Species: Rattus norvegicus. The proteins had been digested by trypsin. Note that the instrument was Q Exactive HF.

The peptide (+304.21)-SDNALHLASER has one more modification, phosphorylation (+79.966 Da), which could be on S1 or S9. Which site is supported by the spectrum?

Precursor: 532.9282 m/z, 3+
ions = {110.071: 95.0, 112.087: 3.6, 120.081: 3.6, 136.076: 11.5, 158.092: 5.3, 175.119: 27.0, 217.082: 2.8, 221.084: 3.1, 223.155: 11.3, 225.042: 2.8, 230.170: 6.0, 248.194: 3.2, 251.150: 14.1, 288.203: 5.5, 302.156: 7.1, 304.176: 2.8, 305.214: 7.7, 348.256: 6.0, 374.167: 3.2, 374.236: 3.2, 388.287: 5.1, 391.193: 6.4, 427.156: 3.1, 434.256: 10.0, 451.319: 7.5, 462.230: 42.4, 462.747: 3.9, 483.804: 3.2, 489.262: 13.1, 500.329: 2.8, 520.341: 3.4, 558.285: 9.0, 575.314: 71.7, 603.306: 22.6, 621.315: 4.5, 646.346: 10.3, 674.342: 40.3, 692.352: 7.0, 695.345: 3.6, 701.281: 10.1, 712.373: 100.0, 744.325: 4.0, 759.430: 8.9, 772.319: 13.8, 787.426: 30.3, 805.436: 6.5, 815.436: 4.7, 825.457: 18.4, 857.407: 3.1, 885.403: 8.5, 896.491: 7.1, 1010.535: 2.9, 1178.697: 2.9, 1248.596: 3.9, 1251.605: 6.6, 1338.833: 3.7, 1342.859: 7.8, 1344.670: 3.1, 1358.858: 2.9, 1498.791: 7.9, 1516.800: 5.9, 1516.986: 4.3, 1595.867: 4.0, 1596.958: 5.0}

The evidence from y4 at 462.230, y5 at 575.314 and y6 at 712.373 fits S1 and not S9. Site = S1; peptide = (+304.21)-S(+79.97)DNALHLASER.

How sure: 99%
Peak annotations:
y1: 175.119
y3: 391.193
y4: 462.230
y5: 575.314
y6: 712.373
y7: 825.457
y8: 896.491
y9: 1010.535
b3: 701.281
b4: 772.319
b5: 885.403
y1-NH3: 158.092
y3-NH3: 374.167
y5-NH3: 558.285
y6-NH3: 695.345
b2-H3PO4: 489.262
b3-H3PO4: 603.306
b4-H3PO4: 674.342
b5-H3PO4: 787.426
b6-H3PO4^2+: 462.747
a4: 744.325
a5: 857.407
int. SE: 217.082
int. LH-CO: 223.155
int. LH: 251.150
imm(H): 110.071
imm(R-NH3): 112.087
whole tag: 305.214